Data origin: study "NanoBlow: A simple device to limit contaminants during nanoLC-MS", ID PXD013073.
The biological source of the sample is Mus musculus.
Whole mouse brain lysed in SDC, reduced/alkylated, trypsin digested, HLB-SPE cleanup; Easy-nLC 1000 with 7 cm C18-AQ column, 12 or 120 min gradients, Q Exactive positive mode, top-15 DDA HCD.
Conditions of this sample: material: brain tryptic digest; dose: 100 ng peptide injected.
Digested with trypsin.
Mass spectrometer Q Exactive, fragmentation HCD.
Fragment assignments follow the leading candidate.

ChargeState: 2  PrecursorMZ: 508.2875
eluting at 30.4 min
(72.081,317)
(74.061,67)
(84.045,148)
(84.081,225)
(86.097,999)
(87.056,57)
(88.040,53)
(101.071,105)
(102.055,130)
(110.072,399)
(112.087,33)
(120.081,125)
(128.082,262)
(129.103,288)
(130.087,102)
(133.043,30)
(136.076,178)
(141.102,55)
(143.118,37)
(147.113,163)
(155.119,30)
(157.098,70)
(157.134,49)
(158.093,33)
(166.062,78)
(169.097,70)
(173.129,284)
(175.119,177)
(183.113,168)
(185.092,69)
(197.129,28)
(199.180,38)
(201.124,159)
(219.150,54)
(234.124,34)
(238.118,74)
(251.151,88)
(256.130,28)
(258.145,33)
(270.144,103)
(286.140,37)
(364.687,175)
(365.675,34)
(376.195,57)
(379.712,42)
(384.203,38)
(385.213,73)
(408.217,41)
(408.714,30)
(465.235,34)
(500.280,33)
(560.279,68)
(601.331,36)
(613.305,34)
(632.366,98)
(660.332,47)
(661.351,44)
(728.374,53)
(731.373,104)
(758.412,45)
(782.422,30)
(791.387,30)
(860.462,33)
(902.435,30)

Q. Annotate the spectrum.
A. 147.11 [y1 +K], 632.37 [y6], 385.21 [y7++ +H], 384.20 [b3 +FVH], 782.42 [b7], 129.10 [y1-H2O], 130.09 [y1-NH3], 219.15 [a2], 72.08 [imm V], 74.06 [imm T], 84.08 [imm K-NH3], 86.10 [imm L/I], 110.07 [imm H], 120.08 [imm F]

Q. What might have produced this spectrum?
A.
1) FVHPTLSSK	good, 95%

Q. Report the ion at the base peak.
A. mz=86.097; ion=imm L/I; description=the immonium ion of leucine or isoleucine

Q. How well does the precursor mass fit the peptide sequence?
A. Since the calculated m/z is 508.2822, the error works out to +10.4 ppm.

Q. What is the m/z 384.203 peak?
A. It is b3 at m/z 384.203: the first 3 residues (FVH), charge 1+.

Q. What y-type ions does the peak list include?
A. y1, y6 and y7.